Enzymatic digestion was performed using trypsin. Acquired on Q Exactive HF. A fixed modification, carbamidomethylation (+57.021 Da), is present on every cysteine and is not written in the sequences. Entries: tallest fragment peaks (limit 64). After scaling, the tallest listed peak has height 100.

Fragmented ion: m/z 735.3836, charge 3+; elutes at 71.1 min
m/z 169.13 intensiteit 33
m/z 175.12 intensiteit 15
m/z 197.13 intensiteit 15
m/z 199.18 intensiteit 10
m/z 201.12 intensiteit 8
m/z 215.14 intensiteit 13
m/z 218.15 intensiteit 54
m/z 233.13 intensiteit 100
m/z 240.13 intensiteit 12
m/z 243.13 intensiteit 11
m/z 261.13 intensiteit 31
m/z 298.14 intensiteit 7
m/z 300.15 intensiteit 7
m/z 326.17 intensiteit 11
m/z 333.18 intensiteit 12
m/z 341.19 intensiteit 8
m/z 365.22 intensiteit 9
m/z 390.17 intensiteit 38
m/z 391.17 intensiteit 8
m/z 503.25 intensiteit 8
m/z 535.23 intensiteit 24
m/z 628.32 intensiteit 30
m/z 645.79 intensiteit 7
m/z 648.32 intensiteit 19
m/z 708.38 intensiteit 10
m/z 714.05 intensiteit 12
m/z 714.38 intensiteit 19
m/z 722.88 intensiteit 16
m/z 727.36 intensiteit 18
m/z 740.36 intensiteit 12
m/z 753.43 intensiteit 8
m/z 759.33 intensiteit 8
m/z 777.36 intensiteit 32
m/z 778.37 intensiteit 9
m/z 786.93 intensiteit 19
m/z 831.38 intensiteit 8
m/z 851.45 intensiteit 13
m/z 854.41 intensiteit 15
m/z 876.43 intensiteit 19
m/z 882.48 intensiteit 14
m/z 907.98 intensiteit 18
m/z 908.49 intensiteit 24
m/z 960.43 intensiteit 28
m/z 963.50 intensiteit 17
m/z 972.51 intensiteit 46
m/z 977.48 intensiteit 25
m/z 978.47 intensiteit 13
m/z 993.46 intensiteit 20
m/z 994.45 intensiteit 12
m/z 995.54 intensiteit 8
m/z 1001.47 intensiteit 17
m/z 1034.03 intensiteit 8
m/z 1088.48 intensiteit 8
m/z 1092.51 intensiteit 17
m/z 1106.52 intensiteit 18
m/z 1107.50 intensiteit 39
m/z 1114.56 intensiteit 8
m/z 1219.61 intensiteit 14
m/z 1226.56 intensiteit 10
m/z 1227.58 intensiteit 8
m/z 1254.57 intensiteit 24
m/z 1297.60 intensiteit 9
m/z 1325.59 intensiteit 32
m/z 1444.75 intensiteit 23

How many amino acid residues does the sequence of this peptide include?
The peptide has 19 residues.

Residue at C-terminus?
Lysine (K).

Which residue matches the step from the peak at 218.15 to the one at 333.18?
Spacing 115.03 -> aspartate (D), residue mass 115.03.

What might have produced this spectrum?
M[Oxidation]IEIEKPKIETVEISDDAK
Confidence: 99%

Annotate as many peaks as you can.
233.13  a2
218.15  y2
972.51  y17(2+)
390.17  b3
777.36  y7
261.13  b2
977.48  y9
908.49  y16(2+) M+1
535.23  y5
1444.75  y13
648.32  y6
714.38  prec-CH4SO(3+) M+1
876.43  y8
786.93  y14(2+)
1106.52  y10
907.98  y16(2+)
963.50  y17-H2O(2+)
722.88  y13(2+)
197.13  b2-CH4SO
1219.61  y11
851.45  y15(2+)
215.14  int. IE-CO
333.18  y3
714.05  prec-CH4SO(3+)
243.13  int. IE
326.17  b3-CH4SO
503.25  b4
201.12  y2-NH3

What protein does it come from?
DNA-directed RNA polymerase subunit alpha (rpoA, A0ABM5M3N7), residues 1 to 19.

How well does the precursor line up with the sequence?
The theoretical value, m/z 735.3837, yields a relative error of -0.2 ppm.

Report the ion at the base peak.
m/z 233.13 is labelled a2, which refers to the first 2 residues (MI), charge 1+, minus CO.

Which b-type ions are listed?
b2, b3 and b4.